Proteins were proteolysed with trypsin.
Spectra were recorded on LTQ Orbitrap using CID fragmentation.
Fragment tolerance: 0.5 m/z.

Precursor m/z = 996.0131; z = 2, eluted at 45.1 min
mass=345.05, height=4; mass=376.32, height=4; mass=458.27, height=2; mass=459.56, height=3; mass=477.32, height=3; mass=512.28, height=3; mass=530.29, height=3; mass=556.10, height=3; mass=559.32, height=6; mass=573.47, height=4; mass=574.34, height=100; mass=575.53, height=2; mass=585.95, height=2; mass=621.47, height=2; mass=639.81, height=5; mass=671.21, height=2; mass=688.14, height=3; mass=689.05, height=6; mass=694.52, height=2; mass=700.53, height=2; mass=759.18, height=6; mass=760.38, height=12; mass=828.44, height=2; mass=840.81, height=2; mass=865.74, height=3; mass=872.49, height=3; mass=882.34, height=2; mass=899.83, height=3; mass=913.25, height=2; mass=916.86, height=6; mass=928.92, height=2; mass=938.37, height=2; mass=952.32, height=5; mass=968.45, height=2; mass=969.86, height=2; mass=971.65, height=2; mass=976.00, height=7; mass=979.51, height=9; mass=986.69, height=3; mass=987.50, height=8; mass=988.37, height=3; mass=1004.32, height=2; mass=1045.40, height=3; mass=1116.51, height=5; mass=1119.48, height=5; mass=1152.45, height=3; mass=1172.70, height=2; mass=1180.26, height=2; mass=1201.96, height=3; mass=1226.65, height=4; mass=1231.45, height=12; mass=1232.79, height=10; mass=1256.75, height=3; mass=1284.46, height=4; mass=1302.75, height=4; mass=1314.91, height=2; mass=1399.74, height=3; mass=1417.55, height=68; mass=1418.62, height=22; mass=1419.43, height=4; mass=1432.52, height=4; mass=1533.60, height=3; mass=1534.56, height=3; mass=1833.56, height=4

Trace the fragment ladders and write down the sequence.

For precursor m/z 996.0131 and charge 2+: neutral mass 1990.012 Da.

Here is the y series, read from the C-terminus and starting from water plus a proton (19.018):
y1 376.32: +357.30 = K(+229.16)
y2 477.32: +101.00 = T
y3 574.34: +97.02 = P
y? 760.38: +186.04 = a gap (could be W, or A + D, or E + G, or S + V, in either order)
y? 1004.32: +243.94 = a gap (could be D + E, or F + P, or L/I + M, or M(+15.99) + P, in either order)
y? 1119.48: +115.16 = D
y? 1232.79: +113.31 = L/I
y? 1432.52: +199.73 = a gap (could be A + E, or C + P, or L/I + S, or T + V, in either order)
y? 1533.60: +101.08 = T
The gap from the last y ion to the whole peptide (MH+) is 457.42, which corresponds to a gap (could be D + L/I, or E + V, or M + P, or N + N, after taking off the terminal +229.16, in either order)

b ladder, starting at 1.007 for a proton, read from the N-terminus:
b1 345.05: +344.04 = D with the terminal +229.16
b2 458.27: +113.22 = L/I
b3 559.32: +101.05 = T
b4 688.14: +128.82 = E
b6 872.49: +184.35 = a gap (could be A + L/I, or P + S, in either order)
b8 1116.51: +244.02 = a gap (could be D + E, or F + P, or L/I + M, or M(+15.99) + P, in either order)
b9 1231.45: +114.94 = D
b10 1302.75: +71.30 = A
b11 1417.55: +114.80 = D
Interval from the last b ion to the full peptide (MH+ less H2O): 555.46 = an unresolved gap

From b 688.14, y 1232.79 and the neutral mass: 71.10 = A
From b 1116.51, y 1004.32 and the neutral mass: 128.80 = E

The peptide in the match is [TMT6plex]-DLTEALDEDADPTK[TMT6plex], at 1990.015 Da by calculation. The ladders do not distinguish L from I.

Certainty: firm, 99%
What each peak is: 345.05 (b1) | 376.32 (y1) | 458.27 (b2) | 477.32 (y2) | 559.32 (b3) | 574.34 (y3) | 575.53 (y3 13C) | 688.14 (b4) | 760.38 (y5) | 872.49 (b6) | 1004.32 (y7) | 1116.51 (b8) | 1119.48 (y8) | 1231.45 (b9) | 1232.79 (y9) | 1284.46 (b10-H2O) | 1302.75 (b10) | 1399.74 (b11-H2O) | 1417.55 (b11) | 1418.62 (b11 13C) | 1432.52 (y11) | 1533.60 (y12) | 1534.56 (y12 13C)